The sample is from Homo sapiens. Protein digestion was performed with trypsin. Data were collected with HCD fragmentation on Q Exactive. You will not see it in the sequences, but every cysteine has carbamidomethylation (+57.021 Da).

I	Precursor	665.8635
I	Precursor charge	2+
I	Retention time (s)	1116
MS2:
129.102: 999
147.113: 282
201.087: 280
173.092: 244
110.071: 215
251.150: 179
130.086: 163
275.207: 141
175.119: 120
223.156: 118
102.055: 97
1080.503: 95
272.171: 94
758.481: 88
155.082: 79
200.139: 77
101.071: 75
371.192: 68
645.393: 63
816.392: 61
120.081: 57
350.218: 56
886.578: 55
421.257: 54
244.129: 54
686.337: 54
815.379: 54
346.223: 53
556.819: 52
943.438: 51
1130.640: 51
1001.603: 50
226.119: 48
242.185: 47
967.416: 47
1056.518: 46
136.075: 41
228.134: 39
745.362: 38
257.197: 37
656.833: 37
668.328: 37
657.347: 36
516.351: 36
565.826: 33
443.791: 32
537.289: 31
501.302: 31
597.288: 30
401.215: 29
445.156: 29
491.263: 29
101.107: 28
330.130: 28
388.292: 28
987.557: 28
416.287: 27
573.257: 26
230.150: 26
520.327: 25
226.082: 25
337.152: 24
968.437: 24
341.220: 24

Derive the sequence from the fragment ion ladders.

Precursor neutral mass is 1329.712 Da (m/z 665.8635, charge state 2+).

y-ion series, C-terminus onward, starting at 19.018 (water plus a proton):
y1 147.113: +128.095 = K
y2 275.207: +128.094 = K
y3 388.292: +113.085 = L/I
y4 516.351: +128.059 = Q
y5 645.393: +129.042 = E
y6 758.481: +113.088 = L/I
y7 886.578: +128.097 = K
y8 1001.603: +115.025 = D
y9 1130.640: +129.037 = E
Last y -> MH+ (whole peptide): 200.08 = tentatively A + E, order unknown

Here is the b series, read from the N-terminus and starting from a proton (1.007):
b2 201.087: +200.080 = tentatively A + E, order unknown
b3 330.130: +129.043 = E
b4 445.156: +115.026 = D
b5 573.257: +128.101 = K
b6 686.337: +113.080 = L/I
b7 815.379: +129.042 = E
b8 943.438: +128.059 = Q
b9 1056.518: +113.080 = L/I
End of the b ladder to MH+ - H2O: 256.19 = tentatively K + K

Sequence with mass gaps: {200.080}EDKLEQLKK. L = Leu or Ile.

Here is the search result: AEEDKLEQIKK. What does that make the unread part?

200.080: AE, 200.080 by calculation
The whole peptide comes to 1329.714 Da, against 1329.712 measured.

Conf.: 99%
Fragment assignments: 147.113: y1; 275.207: y2; 388.292: y3; 516.351: y4; 645.393: y5; 758.481: y6; 886.578: y7; 443.791: y7++; 1001.603: y8; 501.302: y8++; 1130.640: y9; 565.826: y9++; 201.087: b2; 330.130: b3; 445.156: b4; 573.257: b5; 686.337: b6; 815.379: b7; 943.438: b8; 1056.518: b9; 129.102: y1-H2O; 130.086: y1-NH3; 257.197: y2-H2O; 556.819: y9-H2O++; 668.328: b6-H2O; 173.092: a2; 657.347: precursor-NH3++; 371.192: int(LEQ); 101.071: imm. Q; 101.107: imm. K; 102.055: imm. E